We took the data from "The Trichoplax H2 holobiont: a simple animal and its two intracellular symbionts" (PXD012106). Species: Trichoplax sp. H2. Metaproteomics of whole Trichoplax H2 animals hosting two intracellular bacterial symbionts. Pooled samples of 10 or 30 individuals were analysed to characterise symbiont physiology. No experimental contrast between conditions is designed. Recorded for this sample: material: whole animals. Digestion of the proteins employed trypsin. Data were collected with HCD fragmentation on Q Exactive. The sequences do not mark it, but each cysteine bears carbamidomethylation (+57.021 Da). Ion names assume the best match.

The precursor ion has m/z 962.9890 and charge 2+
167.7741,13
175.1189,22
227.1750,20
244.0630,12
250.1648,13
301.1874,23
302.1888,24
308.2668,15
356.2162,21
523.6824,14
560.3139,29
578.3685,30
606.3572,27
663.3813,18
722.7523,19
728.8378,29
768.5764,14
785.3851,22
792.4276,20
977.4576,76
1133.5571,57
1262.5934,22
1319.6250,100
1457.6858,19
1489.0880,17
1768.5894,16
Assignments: 175.1189 is y1 | 560.3139 is y6 | 977.4576 is y11 | 1133.5571 is y13 | 1262.5934 is y14 | 1319.6250 is y15 | 728.8378 is y16 2+ | 785.3851 is y17 2+ | 227.1750 is b2 | 356.2162 is b3 | 606.3572 is b5 | 663.3813 is b6 | 792.4276 is b7 | 578.3685 is a5
Putative peptide: LLELHGEGVASSGDAGSAVR (fairly high)
Mods: none; Calculated mass: 1923.9650 Da; Share of listed intensity explained: 71%; Bonds covered: 9 of 19; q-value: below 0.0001; Protein match: Small ribosomal subunit protein eS1 (TRIADDRAFT_36460, B3S6Y0); Order not shown by the fragments: G8-V9, A10-D14, A15-V19